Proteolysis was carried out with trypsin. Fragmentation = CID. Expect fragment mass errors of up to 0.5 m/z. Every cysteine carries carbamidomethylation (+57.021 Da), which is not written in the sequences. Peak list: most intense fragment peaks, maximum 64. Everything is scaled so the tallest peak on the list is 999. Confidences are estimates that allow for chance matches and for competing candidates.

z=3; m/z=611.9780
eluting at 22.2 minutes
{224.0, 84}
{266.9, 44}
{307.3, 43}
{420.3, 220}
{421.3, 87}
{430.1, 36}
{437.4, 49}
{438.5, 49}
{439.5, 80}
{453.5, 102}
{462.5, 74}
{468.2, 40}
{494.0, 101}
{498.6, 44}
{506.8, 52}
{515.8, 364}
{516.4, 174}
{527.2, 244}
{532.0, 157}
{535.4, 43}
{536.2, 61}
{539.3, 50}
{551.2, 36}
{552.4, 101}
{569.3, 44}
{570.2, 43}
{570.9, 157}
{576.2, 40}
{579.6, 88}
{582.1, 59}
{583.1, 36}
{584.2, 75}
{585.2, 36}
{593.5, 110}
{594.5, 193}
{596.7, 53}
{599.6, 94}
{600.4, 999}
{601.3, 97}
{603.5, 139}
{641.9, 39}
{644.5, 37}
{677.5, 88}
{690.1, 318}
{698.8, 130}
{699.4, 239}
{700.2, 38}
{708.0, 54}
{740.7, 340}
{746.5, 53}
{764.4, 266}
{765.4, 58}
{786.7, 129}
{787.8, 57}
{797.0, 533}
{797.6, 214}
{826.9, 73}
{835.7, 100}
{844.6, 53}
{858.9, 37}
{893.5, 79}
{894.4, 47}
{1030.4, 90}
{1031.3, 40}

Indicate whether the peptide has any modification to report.
No modifications to list.

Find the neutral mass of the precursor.
The value is 1832.912 Da, the product of (m/z − 1.00728) and 3.

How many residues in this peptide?
Peptide length = 16 residues.

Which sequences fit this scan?
QILTYGKHESAADLCK
Est. probability: 0.99
Competing matches: none

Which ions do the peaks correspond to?
307.3 is y2, 420.3 is y3, 421.3 is y3 M+1, 494.0 is y13³⁺, 515.8 is y9²⁺, 535.4 is y4, 579.6 is b10²⁺, 677.5 is y6, 690.1 is y12²⁺, 698.8 is b13-H2O²⁺, 708.0 is b13²⁺, 740.7 is y13²⁺, 764.4 is y7 or b14²⁺, 797.0 is y14²⁺, 893.5 is y8, 894.4 is y8 M+1, 1030.4 is y9, 1031.3 is y9 M+1

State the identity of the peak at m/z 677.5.
The peak at m/z 677.5 belongs to y6, i.e. the last 6 residues (AADLCK), charge 1+.